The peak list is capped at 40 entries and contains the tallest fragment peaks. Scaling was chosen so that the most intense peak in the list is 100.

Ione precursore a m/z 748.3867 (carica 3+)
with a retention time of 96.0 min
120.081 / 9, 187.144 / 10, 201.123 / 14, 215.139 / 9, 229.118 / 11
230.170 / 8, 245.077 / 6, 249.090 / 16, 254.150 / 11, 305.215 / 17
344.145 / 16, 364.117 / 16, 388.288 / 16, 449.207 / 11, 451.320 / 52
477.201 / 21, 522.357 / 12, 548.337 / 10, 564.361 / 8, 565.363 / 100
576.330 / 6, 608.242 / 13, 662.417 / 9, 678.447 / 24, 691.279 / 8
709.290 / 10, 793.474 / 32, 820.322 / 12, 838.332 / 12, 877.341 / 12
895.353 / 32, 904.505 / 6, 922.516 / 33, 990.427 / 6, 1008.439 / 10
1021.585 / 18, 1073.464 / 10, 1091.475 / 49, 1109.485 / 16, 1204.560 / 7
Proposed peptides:
1. M[Oxidation]TDIMTEGITIVEDINK[TMTpro] - 0.99
Chemical formula: C89[13C]7H164N20[15N]2O34S2
Theoretical neutral mass: 2242.1397 Da
Precursor error: -0.6 ppm
Intensity explained: 87%
Bonds covered: 15 of 16
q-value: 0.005
Source protein: Syntaxin-binding protein 1 (Stxbp1, P61765)
Observed mass: 2242.138 Da
Order not shown by the fragments: M1-T2
What each peak is:
451.320	y1
565.363	y2
678.447	y3
793.474	y4
922.516	y5
1021.585	y6
249.090	b2
364.117	b3
477.201	b4
608.242	b5
709.290	b6
838.332	b7
895.353	b8
1008.439	b9
1109.485	b10
548.337	y2-NH3
904.505	y5-H2O
691.279	b6-H2O
820.322	b7-H2O
877.341	b8-H2O
990.427	b9-H2O
1091.475	b10-H2O
1204.560	b11-H2O
449.207	a4
187.144	internal IT-CO
201.123	internal DI-CO
215.139	internal IT
229.118	internal DI
245.077	internal ED
344.145	internal VED
305.215	tag ion

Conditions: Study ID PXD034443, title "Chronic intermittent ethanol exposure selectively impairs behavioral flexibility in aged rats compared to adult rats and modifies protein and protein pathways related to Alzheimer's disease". The sample analysed here came from Rattus norvegicus. The digesting enzyme was trypsin. The instrument in this experiment was Q Exactive HF.